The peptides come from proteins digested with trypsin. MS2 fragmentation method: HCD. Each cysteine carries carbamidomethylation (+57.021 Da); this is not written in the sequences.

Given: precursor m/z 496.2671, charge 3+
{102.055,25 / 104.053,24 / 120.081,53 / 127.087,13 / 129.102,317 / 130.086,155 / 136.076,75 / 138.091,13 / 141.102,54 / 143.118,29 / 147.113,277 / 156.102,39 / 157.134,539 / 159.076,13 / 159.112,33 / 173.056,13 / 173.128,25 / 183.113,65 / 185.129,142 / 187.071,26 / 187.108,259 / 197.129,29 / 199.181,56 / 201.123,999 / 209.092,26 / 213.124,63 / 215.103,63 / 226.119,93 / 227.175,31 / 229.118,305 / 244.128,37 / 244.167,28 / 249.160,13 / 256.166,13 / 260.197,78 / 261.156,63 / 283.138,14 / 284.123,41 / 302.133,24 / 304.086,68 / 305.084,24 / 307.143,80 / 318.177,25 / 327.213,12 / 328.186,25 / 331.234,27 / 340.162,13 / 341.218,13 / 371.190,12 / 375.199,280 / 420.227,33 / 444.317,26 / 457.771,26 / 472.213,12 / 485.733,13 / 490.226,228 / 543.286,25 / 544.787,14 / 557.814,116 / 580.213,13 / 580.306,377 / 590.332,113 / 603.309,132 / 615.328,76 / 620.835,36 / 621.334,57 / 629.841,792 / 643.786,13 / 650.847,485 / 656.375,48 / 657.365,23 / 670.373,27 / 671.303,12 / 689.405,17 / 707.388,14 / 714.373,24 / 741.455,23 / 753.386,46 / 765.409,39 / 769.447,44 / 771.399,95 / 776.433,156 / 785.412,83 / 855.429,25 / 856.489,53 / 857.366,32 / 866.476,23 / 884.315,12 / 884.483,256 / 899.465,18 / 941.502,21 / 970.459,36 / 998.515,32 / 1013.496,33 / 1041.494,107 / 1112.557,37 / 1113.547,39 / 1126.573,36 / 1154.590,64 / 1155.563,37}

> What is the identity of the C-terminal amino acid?
K = lysine.

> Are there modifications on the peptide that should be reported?
The answer is no.

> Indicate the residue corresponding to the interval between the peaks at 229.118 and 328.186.
gap=99.068; residue=valine (V); residue mass=99.068

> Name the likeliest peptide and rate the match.
DLVARESLLDGGNK (prob. 99%)

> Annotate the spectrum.
y1 at 147.113 | y2 at 261.156 | y3 at 318.177 | y4 at 375.199 | y5 at 490.226 | y6 at 603.309 | y10++ at 544.787 | y11++ at 580.306 | y12++ at 629.841 | y12+++ at 420.227 | b2 at 229.118 | b3 at 328.186 | b7 at 771.399 | b8 at 884.483 | y1-H2O at 129.102 | y1-NH3 at 130.086 | y2-NH3 at 244.128 | y5-H2O at 472.213 | y8-H2O at 785.412 | y12-H2O++ at 620.835 | b7-H2O at 753.386 | b8-H2O at 866.476 | a2 at 201.123 | a8 at 856.489 | internal-DG at 173.056 | internal-LL-CO at 199.181 | internal-LL at 227.175 | internal-VAR at 327.213 | imm(E) at 102.055